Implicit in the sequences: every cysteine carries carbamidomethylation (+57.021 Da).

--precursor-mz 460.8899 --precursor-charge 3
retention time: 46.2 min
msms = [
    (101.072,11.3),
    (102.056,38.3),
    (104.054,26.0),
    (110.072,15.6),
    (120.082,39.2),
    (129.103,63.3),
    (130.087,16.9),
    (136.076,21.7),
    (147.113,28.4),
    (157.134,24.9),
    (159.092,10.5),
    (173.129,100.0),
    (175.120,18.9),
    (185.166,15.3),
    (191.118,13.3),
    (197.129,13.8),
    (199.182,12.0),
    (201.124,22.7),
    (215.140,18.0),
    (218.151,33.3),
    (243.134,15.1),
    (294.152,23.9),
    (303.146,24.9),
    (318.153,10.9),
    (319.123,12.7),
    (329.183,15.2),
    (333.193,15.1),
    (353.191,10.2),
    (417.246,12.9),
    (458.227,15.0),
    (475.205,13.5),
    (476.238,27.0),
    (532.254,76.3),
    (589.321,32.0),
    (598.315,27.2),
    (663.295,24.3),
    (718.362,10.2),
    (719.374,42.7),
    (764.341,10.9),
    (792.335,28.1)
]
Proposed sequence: YRPDMELEEAK 99%
Chemical formula: C59H93N15O21S | Calculated monoisotopic mass: 1379.6391 Da | Mass error: +6.3 ppm | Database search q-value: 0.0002 | Protein match: Proteasome subunit beta (NEMVEDRAFT_v1g127396, A7SQB6) | Position in protein: 158-168 | Protein's organism: Nematostella vectensis
Labelled peaks:
| m/z | ion |
|---|---|
| 102.06 | Imm-E |
| 104.05 | Imm-M |
| 129.10 | y1-H2O |
| 130.09 | y1-NH3 |
| 136.08 | Imm-Y |
| 147.11 | y1 |
| 201.12 | y2-NH3 |
| 215.14 | int. EL-CO |
| 218.15 | y2 |
| 243.13 | int. EL |
| 303.15 | b2-NH3 |
| 329.18 | y3-H2O |
| 458.23 | y4-H2O |
| 476.24 | y4 |
| 532.25 | b4 |
| 589.32 | y5 |
| 663.30 | b5 |
| 718.36 | y6 |
| 764.34 | a6 |
| 792.34 | b6 |

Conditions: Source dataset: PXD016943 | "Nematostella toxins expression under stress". The analysed material came from Nematostella vectensis. The sample: material: whole polyps (3 females pooled); strain: North Carolina population; treatment: control (20 °C, normal conditions). The proteins underwent trypsin digestion. MS2 spectra: HCD, acquired on Q Exactive.